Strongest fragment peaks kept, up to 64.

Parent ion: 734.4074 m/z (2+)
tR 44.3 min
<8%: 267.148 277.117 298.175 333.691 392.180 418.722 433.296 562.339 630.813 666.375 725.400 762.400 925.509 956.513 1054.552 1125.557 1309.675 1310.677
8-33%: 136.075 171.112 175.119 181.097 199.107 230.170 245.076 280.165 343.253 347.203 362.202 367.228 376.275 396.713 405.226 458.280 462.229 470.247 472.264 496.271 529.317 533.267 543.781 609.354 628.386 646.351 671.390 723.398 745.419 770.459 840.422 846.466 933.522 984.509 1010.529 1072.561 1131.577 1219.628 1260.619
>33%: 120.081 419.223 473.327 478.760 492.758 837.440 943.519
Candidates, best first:
1. [TMT6plex]-LDAVPYLYER (90%)
PTMs: a TMT 6/10/11-plex tag on the N-terminus; Molecular formula: C66[13C]4H107N14[15N]O19; Theoretical neutral mass: 1466.7972 Da; Mass error: +2.1 ppm; Cleavages seen: 5 of 9; Protein: maltose alpha-D-glucosyltransferase (treS, A0A6P1ZK20); Neutral mass: 1466.800 Da; Order not fixed by the main ion series: P5-E9
Fragment annotation: 136.075 is imm. Y | 175.119 is y1 | 230.170 is whole tag | 343.253 is b1 | 458.280 is b2 | 470.247 is y7++ | 529.317 is b3 | 628.386 is b4 | 725.400 is p-H2O++ | 840.422 is y6 | 1010.529 is y8 | 1125.557 is y9
Probably mixed in: [TMT6plex]-HELGGNFFEPTVLADATR [z=3] - 347.203 is y3 | 462.229 is y4 | 496.271 is b2 | 533.267 is y5 | 609.354 is b3 | 646.351 is y6 | 666.375 is b4 | 723.398 is b5 | 745.419 is y7 | 837.440 is b6 | 846.466 is y8 | 943.519 is y9 | 984.509 is b7 | 1072.561 is y10 | 1131.577 is b8 | 1219.628 is y11 | 1260.619 is b9

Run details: In terms of species, the sample is from Oceanidesulfovibrio marinus. The protease here was trypsin. The instrument in this experiment was Q Exactive Plus; ions were fragmented by HCD.